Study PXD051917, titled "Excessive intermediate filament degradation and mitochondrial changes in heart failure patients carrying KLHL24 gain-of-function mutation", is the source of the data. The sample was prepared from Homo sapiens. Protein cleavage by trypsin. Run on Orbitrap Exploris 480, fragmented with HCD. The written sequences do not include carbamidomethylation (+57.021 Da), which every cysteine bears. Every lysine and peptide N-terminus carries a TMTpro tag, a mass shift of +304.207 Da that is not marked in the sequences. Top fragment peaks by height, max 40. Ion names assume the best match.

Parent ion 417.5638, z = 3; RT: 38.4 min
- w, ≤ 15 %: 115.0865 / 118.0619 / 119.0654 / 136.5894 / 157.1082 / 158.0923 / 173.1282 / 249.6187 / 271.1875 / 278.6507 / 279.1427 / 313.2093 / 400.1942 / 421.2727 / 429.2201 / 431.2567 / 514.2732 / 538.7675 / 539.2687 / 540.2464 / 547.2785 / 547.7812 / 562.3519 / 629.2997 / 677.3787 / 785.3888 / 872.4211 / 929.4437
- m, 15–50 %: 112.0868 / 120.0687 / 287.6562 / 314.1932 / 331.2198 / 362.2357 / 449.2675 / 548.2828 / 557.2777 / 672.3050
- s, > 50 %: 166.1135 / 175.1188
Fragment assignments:
ion	m/z
y1 +R	175.1188
y2 +R	331.2198
y2^2	166.1135
y4^2 +QD	287.6562
b1 +G	362.2357
b2 +S	449.2675
b3 +L	562.3519
b4 +D	677.3787
y1-H2O	157.1082
y1-NH3	158.0923
y2-H2O	313.2093
y2-NH3	314.1932
y3-NH3	429.2201
y4-NH3	557.2777
y4-H2O^2	278.6507
y4-NH3^2	279.1427
y5-NH3	672.3050
y6-NH3	785.3888
y7-NH3	872.4211
b2-H2O	431.2567
a2	421.2727
int QDR	400.1942
R-NH3 immonium	112.0868
Sequences that fit:
- GSLDQDRR	confident
Modifications: only the fixed ones
Molecular formula: C44[13C]7H88N16[15N]2O18
Theoretical neutral mass: 1249.6700 Da
Explained intensity: 74%
Bond coverage: 6 of 7
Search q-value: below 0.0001
Protein match: Glutathione synthetase (GSS, P48637)
Location: 246-253
Species: Homo sapiens
Neutral mass: 1249.670 Da